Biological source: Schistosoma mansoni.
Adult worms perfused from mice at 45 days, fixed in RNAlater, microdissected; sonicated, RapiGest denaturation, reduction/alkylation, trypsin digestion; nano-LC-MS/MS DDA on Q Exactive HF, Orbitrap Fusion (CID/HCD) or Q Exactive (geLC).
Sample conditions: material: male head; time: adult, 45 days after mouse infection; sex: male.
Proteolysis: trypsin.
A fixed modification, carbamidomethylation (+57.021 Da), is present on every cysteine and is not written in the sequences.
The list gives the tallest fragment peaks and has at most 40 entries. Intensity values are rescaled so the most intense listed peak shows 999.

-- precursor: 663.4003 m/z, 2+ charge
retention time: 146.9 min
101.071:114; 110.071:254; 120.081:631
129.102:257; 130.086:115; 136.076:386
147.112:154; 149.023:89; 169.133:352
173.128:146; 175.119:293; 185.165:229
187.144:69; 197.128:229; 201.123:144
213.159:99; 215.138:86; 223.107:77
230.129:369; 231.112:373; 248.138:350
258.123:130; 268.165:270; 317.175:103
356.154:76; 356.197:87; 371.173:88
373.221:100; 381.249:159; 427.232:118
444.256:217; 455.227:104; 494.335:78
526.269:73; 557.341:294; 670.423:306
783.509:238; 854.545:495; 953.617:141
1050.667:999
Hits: {"QFPVALILAPTR": "near certain"}
Modifications: none
Molecular formula: C63H104N16O15
Calculated mass: 1324.7867 Da
Mass error: -0.5 ppm
Observed mass: 1324.786 Da
Interpreted peaks: a1 at 101.07; Imm-F at 120.08; internal-PV-CO at 169.13; y1 at 175.12; internal-PV at 197.13; a2 at 248.14; b2-H2O at 258.12; internal-PVA at 268.17; y3-NH3 at 356.20; y3 at 373.22; internal-PVAL at 381.25; y4-NH3 at 427.23; y4 at 444.26; b4-NH3 at 455.23; internal-PVALI at 494.34; b5-NH3 at 526.27; y5 at 557.34; y6 at 670.42; y7 at 783.51; y8 at 854.55; y9 at 953.62; y10 at 1050.67